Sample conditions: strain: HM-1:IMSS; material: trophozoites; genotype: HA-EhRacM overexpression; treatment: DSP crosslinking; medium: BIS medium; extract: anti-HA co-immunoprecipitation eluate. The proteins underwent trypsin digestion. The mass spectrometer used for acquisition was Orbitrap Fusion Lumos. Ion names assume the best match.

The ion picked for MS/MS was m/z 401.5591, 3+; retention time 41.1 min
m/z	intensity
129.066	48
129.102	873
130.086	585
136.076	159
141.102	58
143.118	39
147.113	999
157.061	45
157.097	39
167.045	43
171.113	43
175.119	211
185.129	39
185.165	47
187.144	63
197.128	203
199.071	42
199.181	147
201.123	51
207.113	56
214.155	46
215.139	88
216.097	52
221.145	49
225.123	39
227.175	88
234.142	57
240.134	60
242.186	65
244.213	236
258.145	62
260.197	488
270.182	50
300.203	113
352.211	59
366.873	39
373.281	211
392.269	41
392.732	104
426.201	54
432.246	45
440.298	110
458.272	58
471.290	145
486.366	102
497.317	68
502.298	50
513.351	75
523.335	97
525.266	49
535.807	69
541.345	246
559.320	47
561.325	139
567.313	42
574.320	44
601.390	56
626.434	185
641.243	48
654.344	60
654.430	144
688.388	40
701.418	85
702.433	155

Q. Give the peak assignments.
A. y1 147.113, y2 260.197, y3 373.281, y3²⁺ 187.144, y4 486.366, y5 601.390, y6 702.433, y1-H2O 129.102, y1-NH3 130.086, y2-H2O 242.186, y8-H2O²⁺ 471.290, y9-H2O²⁺ 535.807, a2 216.097

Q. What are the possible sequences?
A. NEEKTDLLLK (prob. 0.99)

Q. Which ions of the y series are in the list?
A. y1, y2, y3, y4, y5 and y6.

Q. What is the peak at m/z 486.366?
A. The peak at m/z 486.366 is y4: the last 4 residues (LLLK), charge 1+.